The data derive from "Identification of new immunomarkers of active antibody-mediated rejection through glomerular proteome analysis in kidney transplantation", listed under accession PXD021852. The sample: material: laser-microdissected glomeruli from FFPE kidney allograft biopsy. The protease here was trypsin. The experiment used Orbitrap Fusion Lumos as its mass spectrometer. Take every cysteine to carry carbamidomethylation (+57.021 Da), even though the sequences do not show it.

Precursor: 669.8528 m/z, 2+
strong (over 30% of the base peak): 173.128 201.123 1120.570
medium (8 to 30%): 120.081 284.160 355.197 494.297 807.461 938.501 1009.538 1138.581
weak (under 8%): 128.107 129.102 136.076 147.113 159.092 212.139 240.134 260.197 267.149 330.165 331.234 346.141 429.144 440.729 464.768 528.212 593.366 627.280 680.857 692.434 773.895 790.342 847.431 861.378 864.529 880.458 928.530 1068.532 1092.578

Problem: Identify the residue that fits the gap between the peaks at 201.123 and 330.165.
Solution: Between the peaks lies a gap of 129.042, matching threonine (T) with formylation, for which the residue mass is 129.043.

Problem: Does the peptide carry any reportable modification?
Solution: Yes. What should be reported: formylation on T3.

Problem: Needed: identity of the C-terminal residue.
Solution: Lysine (K)

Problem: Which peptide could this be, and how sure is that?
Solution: TVT[Formyl]AMDVVYALK (prob. 0.90)

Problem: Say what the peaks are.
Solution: 129.102 [y_1-18]; 136.076 [Y immonium]; 147.113 [y_1]; 173.128 [a_2]; 201.123 [b_2]; 260.197 [y_2]; 330.165 [b_3]; 331.234 [y_3]; 346.141 [internal MDV]; 494.297 [y_4]; 593.366 [y_5]; 692.434 [y_6]; 807.461 [y_7]; 938.501 [y_8]; 1009.538 [y_9]; 1120.570 [y_10-18]; 1138.581 [y_10]

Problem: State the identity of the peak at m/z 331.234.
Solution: m/z 331.234 is identified as y_3, representing the last 3 residues (ALK), charge 1+.